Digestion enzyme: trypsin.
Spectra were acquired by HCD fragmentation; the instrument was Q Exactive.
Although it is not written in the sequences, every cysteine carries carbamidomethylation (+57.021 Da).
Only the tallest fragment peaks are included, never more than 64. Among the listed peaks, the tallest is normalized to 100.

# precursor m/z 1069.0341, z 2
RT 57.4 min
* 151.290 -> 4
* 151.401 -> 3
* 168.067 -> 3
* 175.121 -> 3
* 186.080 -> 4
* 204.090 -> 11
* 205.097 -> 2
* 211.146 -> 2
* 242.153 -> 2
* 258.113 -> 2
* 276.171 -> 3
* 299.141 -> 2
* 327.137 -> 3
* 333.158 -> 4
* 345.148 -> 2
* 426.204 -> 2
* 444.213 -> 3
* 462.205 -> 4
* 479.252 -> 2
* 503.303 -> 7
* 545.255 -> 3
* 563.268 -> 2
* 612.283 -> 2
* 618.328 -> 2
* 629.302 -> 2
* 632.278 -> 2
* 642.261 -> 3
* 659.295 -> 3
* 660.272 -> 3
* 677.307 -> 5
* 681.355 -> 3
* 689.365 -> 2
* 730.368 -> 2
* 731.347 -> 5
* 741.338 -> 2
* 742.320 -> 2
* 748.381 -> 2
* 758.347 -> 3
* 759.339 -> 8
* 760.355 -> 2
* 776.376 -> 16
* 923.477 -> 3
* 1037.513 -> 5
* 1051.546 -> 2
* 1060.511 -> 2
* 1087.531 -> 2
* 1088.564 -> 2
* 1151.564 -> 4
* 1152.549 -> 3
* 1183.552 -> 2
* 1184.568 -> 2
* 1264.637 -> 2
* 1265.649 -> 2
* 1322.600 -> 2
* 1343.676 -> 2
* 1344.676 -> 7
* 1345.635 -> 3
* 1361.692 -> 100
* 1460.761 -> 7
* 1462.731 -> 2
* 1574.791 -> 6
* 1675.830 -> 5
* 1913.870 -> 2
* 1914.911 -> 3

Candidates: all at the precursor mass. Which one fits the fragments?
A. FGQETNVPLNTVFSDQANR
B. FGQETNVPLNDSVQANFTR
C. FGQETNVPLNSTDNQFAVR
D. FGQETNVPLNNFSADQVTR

FGQETNVPLNNFSADQVTR (D). Matched b and y fragment ions: 12 for A, 13 for B, 12 for C and 16 for D.

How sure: 99%
Explained peaks:
175.121	y1
205.097	b2
211.146	internal PL
258.113	internal QE
276.171	y2
333.158	b3
444.213	internal ETNV
462.205	b4
503.303	y4
618.328	y5
659.295	b6-H2O
660.272	b6-NH3
677.307	b6
681.355	y12^2+
689.365	y6
758.347	b7-H2O
759.339	b7-NH3
776.376	b7
923.477	y8
1037.513	y9
1060.511	precursor-NH3^2+
1151.564	y10
1264.637	y11
1265.649	y11 isotope
1343.676	y12-H2O
1344.676	y12-NH3
1361.692	y12
1460.761	y13
1574.791	y14
1675.830	y15
1914.911	y17-H2O